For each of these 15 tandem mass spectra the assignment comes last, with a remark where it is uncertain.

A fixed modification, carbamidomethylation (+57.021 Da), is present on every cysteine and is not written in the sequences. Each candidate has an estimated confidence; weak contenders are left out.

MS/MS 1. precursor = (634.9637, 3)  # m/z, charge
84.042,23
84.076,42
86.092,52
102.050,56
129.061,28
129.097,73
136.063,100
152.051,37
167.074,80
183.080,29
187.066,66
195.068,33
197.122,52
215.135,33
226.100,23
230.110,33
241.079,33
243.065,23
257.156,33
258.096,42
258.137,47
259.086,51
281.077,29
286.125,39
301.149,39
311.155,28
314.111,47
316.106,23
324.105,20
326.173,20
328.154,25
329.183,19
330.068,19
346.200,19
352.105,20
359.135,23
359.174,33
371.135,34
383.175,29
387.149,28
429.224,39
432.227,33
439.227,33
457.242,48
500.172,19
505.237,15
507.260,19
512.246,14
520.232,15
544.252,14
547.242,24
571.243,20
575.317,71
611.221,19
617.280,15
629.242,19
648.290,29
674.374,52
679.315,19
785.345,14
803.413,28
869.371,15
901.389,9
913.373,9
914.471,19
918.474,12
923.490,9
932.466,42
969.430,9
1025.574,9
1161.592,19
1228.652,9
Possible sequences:
#1 [-17.0265]-QMAGEEITQEEVTQAQK (prob. 0.90)
Elemental formula: C78H127N21O32S
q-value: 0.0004
Matched peaks: y5 575.317; y6 674.374; y4-NH3 457.242; b3 314.111; y8 932.466; a3 286.125; b4 371.135; y7 803.413; y3-NH3 329.183; y3 346.200; b5 500.172; b6-H2O 611.221; y8-H2O 914.471; y10 1161.592

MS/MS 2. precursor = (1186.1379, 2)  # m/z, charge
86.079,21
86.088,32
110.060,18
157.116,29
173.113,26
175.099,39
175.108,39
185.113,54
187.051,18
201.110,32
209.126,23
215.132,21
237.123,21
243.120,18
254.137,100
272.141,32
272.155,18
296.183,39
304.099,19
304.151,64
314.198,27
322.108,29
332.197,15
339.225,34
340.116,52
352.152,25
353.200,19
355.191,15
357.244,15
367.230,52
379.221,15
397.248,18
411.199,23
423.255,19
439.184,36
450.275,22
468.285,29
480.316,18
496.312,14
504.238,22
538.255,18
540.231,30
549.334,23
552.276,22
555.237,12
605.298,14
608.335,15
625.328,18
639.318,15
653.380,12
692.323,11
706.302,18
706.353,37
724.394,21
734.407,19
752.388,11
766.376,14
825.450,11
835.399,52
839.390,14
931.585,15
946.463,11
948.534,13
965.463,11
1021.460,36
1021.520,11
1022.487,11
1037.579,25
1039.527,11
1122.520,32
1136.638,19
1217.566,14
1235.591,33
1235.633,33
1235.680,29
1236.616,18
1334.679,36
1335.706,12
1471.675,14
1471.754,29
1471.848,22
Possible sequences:
#1 ALSILTVSDHVLTGEETTAEER (prob. 0.90)
Elemental formula: C100H167N27O39
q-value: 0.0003
Matched peaks: b4-H2O 367.230; y7 835.399; y6 706.353; y9 1021.460; y12 1334.679; y11 1235.591; y10 1122.520; b10 1037.579; y4 504.238; b11 1136.638; b5-H2O 480.316; y5 605.298; y11-H2O 1217.566

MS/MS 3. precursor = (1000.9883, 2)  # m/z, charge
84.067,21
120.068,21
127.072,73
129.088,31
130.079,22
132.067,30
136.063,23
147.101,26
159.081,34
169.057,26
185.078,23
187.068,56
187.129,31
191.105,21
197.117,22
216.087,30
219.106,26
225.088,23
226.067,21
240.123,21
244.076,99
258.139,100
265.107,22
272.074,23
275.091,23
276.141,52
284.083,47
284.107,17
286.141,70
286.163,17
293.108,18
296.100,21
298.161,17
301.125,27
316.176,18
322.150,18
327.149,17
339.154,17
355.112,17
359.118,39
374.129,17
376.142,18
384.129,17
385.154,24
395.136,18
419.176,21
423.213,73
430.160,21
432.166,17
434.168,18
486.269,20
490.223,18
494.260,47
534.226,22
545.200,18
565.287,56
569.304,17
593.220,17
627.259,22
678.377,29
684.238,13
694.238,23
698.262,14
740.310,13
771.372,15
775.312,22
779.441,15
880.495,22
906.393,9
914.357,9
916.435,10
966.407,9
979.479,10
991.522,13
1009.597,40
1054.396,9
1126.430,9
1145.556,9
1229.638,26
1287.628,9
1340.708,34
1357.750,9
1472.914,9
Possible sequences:
#1 VWNEDQGYETTLAAFEK (prob. 0.90)
Elemental formula: C90H129N21O31
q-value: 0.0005
Matched peaks: y5 565.287; y4 494.260; y6 678.377; y8 880.495; y7 779.441; y9-H2O 991.522

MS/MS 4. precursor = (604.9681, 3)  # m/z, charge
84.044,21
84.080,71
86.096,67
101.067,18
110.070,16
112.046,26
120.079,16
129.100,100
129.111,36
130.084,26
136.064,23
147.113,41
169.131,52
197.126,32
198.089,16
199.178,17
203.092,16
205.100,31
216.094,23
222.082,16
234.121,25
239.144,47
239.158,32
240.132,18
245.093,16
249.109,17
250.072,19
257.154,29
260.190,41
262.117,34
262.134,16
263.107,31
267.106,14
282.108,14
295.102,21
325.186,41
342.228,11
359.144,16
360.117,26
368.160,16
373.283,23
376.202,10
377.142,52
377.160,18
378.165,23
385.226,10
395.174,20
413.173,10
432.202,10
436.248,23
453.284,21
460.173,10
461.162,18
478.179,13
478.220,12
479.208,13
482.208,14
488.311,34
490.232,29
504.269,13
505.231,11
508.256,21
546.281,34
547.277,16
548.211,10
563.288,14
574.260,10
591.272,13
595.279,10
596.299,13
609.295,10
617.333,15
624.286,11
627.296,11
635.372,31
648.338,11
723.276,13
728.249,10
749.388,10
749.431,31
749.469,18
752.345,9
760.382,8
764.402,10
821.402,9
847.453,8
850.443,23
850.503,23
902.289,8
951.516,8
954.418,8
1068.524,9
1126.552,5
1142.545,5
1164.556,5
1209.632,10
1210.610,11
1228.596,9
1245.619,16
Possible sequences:
#1 KQPVQS[+79.9663]NTTNFDILK (prob. 0.90)
#2 KQPVQSNT[+79.9663]TNFDILK (prob. 0.05)
The site of the modification is ambiguous.
Elemental formula: C76H126N21O28P
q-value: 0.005
Matched peaks, taking the likeliest candidate: immonium K-NH3 84.080; immonium L/I 86.096; y1 147.113; y4 488.311; y5 635.372; y6 749.431; y1-NH3 130.084; y3 373.283; immonium Q-NH3 84.044; b4 453.284; b2-NH3 240.132; b2-H2O 2+ 120.079; b7-H3PO4 764.402; y8 951.516

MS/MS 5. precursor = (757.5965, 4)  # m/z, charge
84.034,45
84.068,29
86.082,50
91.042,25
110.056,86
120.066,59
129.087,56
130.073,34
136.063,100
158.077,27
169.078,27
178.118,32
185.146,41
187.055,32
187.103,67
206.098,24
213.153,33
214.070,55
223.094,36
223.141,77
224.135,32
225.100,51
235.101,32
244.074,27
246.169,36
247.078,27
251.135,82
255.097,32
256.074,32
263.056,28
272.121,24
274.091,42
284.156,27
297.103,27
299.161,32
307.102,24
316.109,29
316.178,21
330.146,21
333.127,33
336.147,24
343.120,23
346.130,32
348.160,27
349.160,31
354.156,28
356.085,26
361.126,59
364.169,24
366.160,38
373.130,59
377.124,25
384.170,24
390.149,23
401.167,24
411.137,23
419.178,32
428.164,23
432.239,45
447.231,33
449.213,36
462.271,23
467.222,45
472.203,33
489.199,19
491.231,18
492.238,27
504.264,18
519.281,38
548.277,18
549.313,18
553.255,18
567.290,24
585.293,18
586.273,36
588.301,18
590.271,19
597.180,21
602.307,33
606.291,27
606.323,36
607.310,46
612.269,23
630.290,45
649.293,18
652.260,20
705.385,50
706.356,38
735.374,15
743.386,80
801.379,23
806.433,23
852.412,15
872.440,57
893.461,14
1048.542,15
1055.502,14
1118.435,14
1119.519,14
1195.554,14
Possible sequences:
#1 HIDTYLEM[+15.9949]DFMDVSSYGNSTVSSGEVK (prob. 0.65)
#2 HIDTYLEMDFM[+15.9949]DVSSYGNSTVSSGEVK (prob. 0.25)
The site of the modification is ambiguous.
Matched peaks, taking the likeliest candidate: y5-H2O 2+ 251.135; b6 743.386; y7 705.385; y4 432.239; b4 467.222; b5 630.290; y5 519.281; b4-H2O 449.213; y9 2+ 447.231; b3-H2O 348.160; b5-H2O 612.269; y8 806.433; y6-H2O 588.301; y13-NH3 2+ 649.293; y9 893.461

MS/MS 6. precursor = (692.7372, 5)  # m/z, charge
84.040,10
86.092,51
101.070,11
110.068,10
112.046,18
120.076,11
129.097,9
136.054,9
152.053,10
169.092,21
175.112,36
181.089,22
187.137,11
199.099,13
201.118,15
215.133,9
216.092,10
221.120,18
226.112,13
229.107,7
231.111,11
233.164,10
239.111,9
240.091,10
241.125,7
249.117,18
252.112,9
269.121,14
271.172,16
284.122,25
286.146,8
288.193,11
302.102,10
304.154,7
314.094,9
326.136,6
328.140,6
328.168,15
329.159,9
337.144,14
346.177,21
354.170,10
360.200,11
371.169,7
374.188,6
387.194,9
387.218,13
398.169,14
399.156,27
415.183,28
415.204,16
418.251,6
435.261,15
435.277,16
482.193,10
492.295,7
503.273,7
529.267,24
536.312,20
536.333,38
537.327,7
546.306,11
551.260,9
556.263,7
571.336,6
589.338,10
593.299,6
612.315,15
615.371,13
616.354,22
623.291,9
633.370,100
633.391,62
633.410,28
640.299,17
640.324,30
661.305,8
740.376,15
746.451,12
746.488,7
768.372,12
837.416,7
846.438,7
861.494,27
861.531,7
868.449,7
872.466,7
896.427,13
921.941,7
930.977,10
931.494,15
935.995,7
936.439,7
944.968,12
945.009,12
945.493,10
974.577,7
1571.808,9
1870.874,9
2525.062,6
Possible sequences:
#1 REEPQQQNTVS[+79.9663]RHTSQPADDTLDIPTFLR (prob. 0.45)
#2 REEPQQQNTVSRHT[+79.9663]SQPADDTLDIPTFLR (prob. 0.25)
#3 REEPQQQNT[+79.9663]VSRHTSQPADDTLDIPTFLR (prob. 0.15)
The site of the modification is ambiguous.
Matched peaks, taking the likeliest candidate: y5 633.370; y7 861.494; y5-NH3 616.354; internal-PTF 346.177; y4 536.312; b5 640.299; y2-NH3 271.172; y3 435.277; a5 612.315; a6 740.376; internal-PTF-H2O 328.168; b3-NH3 398.169; b2-NH3 269.121; b3-H2O 2+ 199.099; y5-H2O 615.371; b7 896.427; y6 746.451; b6 768.372; b16-H3PO4 2+ 944.968; internal-ADD 302.102; a3 387.194; b2 286.146; b9 2+ 556.263; b14-H3PO4 2+ 837.416; y8 974.577; internal-QQN 371.169; y3-NH3 418.251

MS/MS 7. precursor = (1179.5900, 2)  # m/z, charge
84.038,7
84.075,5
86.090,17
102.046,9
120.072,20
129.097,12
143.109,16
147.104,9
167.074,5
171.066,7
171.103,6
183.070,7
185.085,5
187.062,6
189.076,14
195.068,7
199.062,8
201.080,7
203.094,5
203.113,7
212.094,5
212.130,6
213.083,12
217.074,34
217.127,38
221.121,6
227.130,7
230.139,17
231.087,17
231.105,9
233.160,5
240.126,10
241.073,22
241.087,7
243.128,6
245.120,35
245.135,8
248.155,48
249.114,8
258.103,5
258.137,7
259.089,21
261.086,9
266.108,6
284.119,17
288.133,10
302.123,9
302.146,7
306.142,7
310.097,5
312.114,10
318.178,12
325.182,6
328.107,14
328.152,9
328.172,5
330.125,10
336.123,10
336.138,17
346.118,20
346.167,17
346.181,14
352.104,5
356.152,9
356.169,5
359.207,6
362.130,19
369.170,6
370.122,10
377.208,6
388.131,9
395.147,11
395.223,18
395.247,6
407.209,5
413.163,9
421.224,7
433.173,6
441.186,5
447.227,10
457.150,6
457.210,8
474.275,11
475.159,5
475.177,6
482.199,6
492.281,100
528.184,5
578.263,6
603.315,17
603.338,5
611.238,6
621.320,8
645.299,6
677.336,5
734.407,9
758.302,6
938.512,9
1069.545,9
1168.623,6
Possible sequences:
#1 GISEEEATEMIVMGFIEPFTK (prob. 0.90)
Elemental formula: C105H164N22O35S2
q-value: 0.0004
Matched peaks: y4 492.281; y3 395.223; y5-H2O 603.315; y4-H2O 474.275; y9 1069.545; y8 938.512; y6 734.407; y5 621.320; y10 1168.623; b4-H2O 369.170

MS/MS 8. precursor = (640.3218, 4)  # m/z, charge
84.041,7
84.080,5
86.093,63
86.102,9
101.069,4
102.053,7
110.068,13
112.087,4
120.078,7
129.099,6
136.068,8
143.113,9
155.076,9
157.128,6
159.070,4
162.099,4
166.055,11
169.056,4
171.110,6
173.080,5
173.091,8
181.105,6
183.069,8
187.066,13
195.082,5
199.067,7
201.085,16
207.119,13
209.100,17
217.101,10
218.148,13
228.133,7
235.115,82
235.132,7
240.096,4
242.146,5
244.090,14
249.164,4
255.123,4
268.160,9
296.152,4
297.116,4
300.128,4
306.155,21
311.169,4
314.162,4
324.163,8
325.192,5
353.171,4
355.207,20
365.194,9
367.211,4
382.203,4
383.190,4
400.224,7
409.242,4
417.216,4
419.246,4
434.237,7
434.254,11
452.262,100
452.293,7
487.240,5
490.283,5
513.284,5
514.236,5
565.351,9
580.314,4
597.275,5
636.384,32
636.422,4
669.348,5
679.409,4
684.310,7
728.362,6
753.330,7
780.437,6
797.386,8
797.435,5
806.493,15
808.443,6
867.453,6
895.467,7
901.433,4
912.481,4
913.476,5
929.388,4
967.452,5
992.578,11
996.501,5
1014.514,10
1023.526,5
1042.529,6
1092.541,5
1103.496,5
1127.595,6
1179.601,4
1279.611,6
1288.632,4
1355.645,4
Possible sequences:
#1 EAILNRESQSS[+79.9663]TGIGEGIAIPHAK (prob. 0.35)
#2 EAILNRESQS[+79.9663]STGIGEGIAIPHAK (prob. 0.30)
#3 EAILNRESQSST[+79.9663]GIGEGIAIPHAK (prob. 0.20)
The site of the modification is ambiguous.
Matched peaks, taking the likeliest candidate: y4 452.262; y6 636.384; internal-PHA 306.155; y3 355.207; b2 201.085; y8 806.493; y2 218.148; y4-H2O 434.254; y5 565.351; a2 173.091; b8-H2O 895.467; internal-GIG 228.133; b7-H2O 808.443; b8 913.476; immonium K-NH3 84.080; b9-H2O 1023.526; immonium R-NH3 112.087; b4-H2O 409.242; y22 2+ 1179.601; b13-H3PO4 1355.645

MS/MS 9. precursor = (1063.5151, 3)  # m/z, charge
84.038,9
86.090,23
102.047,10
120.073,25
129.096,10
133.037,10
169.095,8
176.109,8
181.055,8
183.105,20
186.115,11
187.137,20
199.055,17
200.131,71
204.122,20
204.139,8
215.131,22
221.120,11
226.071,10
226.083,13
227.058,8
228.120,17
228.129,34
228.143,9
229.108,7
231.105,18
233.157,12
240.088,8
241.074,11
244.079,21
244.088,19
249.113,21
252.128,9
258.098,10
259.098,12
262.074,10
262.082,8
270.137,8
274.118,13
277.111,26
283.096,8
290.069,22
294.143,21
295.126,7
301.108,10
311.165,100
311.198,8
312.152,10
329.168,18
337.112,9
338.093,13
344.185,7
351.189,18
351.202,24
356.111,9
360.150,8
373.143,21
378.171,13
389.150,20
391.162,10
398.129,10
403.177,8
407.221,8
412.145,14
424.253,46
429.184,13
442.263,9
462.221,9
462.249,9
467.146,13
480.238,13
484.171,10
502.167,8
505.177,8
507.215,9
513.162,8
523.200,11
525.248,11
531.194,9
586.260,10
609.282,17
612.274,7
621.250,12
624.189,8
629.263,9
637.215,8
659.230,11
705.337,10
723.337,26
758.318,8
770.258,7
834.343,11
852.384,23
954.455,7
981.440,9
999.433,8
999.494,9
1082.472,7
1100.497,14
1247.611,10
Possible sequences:
#1 NITIVDDQGNEQLCEVLFTFENEEFGK (prob. 0.90)
Elemental formula: C139H210N34O50S
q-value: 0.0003
Matched peaks: b3-H2O 311.165; b4-H2O 424.253; b2 228.129; y6 723.337; y3 351.202; y7 852.384; y5 609.282; y9 1100.497; y4 480.238; y7-H2O 834.343; b3-NH3 312.152; b4 442.263; y8-H2O 981.440; y8 999.433; y9-H2O 1082.472

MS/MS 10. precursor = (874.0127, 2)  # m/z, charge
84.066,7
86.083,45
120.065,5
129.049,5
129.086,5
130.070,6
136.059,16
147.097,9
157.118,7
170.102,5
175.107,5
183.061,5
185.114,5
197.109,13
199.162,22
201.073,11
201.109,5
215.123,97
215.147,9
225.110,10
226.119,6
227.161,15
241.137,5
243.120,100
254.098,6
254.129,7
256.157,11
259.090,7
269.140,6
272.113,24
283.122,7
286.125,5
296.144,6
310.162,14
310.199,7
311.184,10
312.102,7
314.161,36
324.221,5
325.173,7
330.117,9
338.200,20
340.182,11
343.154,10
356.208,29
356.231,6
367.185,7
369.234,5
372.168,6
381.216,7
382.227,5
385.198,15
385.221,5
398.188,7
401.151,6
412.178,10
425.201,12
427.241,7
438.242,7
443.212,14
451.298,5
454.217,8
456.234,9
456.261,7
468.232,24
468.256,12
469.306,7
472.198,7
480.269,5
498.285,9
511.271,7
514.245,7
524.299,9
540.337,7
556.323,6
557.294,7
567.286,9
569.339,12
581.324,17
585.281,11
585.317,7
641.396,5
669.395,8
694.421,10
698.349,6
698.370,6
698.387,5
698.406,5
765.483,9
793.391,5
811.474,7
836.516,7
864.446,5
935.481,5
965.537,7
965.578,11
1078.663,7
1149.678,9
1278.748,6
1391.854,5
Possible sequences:
#1 EIIIEAIEAALISAYK (prob. 0.90)
Elemental formula: C81H135N17O25
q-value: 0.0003
Matched peaks: y6 694.421; y9 965.537; b4 469.306; y3 381.216; b4-H2O 451.298

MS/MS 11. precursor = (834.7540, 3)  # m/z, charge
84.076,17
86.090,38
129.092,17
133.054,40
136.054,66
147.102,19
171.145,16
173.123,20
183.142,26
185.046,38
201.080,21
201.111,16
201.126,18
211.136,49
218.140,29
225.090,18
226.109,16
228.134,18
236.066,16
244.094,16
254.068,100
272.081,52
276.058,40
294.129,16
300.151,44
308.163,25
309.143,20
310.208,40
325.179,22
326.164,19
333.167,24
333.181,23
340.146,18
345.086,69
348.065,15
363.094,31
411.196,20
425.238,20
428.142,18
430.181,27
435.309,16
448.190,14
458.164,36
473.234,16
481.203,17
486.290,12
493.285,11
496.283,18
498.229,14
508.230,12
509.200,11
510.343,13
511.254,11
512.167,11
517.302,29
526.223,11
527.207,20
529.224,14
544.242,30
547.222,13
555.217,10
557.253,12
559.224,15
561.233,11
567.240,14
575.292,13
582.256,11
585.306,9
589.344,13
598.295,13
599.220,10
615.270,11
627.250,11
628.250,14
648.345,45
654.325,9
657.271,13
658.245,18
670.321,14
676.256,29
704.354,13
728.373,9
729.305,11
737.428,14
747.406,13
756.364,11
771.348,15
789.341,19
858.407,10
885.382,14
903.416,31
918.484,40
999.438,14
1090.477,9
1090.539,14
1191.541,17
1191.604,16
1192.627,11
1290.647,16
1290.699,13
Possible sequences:
#1 DCSIAEINPLVVTGDGNVMALDAK (prob. 0.90)
Elemental formula: C105H176N28O38S2
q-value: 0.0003
Matched peaks: b3-H2O 345.086; y6 648.345; y9 918.484; b4-H2O 458.164; b3 363.094; y5 517.302; b6 676.256; y3 333.181; b7 789.341; y2-NH3 201.126; b6-H2O 658.245; y13 1290.647; b7-H2O 771.348; b8-H2O 885.382; y11 1090.539; b5 547.222; y7 747.406

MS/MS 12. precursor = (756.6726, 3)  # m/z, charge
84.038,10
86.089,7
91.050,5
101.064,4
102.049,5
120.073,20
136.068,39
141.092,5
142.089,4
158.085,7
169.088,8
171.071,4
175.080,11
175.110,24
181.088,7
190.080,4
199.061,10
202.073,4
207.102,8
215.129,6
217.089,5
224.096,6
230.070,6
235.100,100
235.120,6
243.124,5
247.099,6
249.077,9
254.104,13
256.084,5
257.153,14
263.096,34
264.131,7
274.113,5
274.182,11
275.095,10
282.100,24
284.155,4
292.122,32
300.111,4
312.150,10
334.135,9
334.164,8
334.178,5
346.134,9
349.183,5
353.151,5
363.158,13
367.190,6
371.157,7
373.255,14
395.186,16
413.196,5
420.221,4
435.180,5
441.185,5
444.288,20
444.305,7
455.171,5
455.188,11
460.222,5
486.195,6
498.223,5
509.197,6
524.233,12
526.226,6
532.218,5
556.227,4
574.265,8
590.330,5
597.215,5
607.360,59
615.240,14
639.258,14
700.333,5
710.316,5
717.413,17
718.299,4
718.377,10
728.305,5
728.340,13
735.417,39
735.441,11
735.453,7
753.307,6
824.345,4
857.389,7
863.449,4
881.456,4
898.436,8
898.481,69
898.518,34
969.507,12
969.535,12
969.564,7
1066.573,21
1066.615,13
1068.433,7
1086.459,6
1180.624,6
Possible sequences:
#1 DFATS[+79.9663]ELEDNPAYQYAVVR (prob. 0.75)
#2 DFAT[+79.9663]SELEDNPAYQYAVVR (prob. 0.25)
The site of the modification is ambiguous.
Matched peaks, taking the likeliest candidate: y7 898.481; y5 607.360; y6 735.417; y9 1066.573; y4 444.288; y3 373.255; y8 969.507; internal-YQY 455.188; y2 274.182; y6-NH3 718.377; b3 334.135; y10 1180.624; internal-AYQY 526.226; internal-YAV 334.178; internal-PAYQ 460.222; b4 435.180; y5-NH3 590.330; y7-NH3 881.456

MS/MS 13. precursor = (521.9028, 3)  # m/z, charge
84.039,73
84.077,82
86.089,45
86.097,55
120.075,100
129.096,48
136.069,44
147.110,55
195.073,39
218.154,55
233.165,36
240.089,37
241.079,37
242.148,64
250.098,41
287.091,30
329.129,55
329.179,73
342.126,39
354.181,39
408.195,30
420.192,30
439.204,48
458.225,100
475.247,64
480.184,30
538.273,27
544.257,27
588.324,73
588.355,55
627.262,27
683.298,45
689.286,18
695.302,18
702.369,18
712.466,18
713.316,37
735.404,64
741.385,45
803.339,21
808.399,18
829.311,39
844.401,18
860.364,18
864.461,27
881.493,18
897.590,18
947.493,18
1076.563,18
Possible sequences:
#1 S[+79.9663]SSKTEEFLQEAK (prob. 0.35)
#2 SS[+79.9663]SKTEEFLQEAK (prob. 0.30)
#3 SSS[+79.9663]KTEEFLQEAK (prob. 0.25)
#4 SSSKT[+79.9663]EEFLQEAK (prob. 0.10)
The site of the modification is ambiguous.
Matched peaks, taking the likeliest candidate: y4-NH3 458.225; y5 588.324; y3-H2O 329.179; y4 475.247; y6 735.404; immonium L/I 86.097; y1 147.110; y2 218.154; b7 829.311; y7 864.461

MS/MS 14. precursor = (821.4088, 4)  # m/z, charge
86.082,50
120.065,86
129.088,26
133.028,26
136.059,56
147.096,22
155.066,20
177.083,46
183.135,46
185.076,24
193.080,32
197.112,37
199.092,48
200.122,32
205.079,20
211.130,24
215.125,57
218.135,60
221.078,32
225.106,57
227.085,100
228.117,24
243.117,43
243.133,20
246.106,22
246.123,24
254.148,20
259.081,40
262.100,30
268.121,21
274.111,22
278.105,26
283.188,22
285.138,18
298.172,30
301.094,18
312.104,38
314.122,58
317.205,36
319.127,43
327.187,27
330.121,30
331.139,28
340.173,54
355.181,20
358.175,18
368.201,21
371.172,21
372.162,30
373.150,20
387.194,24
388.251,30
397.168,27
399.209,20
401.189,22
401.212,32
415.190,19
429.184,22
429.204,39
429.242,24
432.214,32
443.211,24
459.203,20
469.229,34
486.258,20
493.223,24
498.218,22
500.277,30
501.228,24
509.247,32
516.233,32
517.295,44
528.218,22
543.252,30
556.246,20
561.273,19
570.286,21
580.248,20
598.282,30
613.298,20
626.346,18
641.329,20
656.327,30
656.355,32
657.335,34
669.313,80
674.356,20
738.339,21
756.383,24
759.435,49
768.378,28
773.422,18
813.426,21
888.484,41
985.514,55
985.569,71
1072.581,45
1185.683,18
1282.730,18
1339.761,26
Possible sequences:
#1 ELGFNLVGYGCTTCIGNSGPLSPEIEEAVAK (prob. 0.90)
Elemental formula: C142H224N36O49S2
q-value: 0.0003
Matched peaks: y9 985.514; y7 759.435; y5 517.295; y8 888.484; b6-NH3 657.335; b5-H2O 543.252; y4 388.251; y5-NH3 500.277; b7-NH3 756.383; b8-NH3 813.426; b2 243.133; b6 674.356; b5 561.273; b7 773.422

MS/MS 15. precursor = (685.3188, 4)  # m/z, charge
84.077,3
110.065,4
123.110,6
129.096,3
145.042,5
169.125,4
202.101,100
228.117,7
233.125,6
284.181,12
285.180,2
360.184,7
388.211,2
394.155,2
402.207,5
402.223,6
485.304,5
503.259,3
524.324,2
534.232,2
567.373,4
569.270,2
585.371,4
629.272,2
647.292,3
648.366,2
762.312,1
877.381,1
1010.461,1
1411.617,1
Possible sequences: no confident match

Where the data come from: The sample was obtained from Bacillus subtilis. Peptides were produced with trypsin as the protease. The data come from TripleTOF 5600.